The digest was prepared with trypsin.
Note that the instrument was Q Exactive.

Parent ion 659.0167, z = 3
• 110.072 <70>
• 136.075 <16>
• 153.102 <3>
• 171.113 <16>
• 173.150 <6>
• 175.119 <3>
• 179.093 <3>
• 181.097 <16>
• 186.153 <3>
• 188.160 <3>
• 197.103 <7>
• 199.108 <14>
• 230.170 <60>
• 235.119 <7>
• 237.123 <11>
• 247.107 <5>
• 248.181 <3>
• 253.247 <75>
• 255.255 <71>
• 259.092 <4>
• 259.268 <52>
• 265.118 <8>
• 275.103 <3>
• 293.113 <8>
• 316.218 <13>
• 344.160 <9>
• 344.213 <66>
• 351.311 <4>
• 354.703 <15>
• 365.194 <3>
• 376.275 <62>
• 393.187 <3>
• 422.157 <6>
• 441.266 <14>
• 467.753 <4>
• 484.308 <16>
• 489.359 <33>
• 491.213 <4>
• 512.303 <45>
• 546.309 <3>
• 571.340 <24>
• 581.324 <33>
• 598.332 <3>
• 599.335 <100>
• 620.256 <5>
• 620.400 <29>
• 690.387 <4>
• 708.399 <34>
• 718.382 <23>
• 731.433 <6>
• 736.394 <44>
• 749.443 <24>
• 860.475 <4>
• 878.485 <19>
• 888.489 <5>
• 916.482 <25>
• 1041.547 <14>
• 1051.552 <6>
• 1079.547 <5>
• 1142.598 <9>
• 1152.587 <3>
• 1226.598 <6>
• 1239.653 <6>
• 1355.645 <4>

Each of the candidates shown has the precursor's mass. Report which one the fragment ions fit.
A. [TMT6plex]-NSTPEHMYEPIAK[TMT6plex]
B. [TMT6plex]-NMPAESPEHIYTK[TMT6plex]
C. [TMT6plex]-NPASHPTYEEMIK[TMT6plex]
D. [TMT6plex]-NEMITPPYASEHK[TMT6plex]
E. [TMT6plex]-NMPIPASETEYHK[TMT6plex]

C
Matched b and y fragment ions: 2 for A, 2 for B, 16 for C, 2 for D and 2 for E.

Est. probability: 99%
Peak assignments: b4 = 599.335; H immonium = 110.072; b1 = 344.213; y1 = 376.275; intact tag = 230.170; b3 = 512.303; b5 = 736.394; a5 = 708.399; y2 = 489.359; b4-H2O = 581.324; y3 = 620.400; b7-H2O = 916.482; y4 = 749.443; a4 = 571.340; b5-H2O = 718.382; y5 = 878.485; PT-CO internal = 171.113; Y immonium = 136.075; PT-H2O internal = 181.097; a3 = 484.308; y6 = 1041.547; b2 = 441.266; PT internal = 199.108; a1 = 316.218; TY-CO internal = 237.123; y7 = 1142.598; TY internal = 265.118; YE internal = 293.113; HP internal = 235.119; y4-H2O = 731.433; y8 = 1239.653; b9 = 1226.598; YEE internal = 422.157; PTYEE internal = 620.256; TY-H2O internal = 247.107; b8-H2O = 1079.547; b10 = 1355.645; b7++ = 467.753; y5-H2O = 860.475; PTYE internal = 491.213; EE internal = 259.092; YE-H2O internal = 275.103; PASH internal = 393.187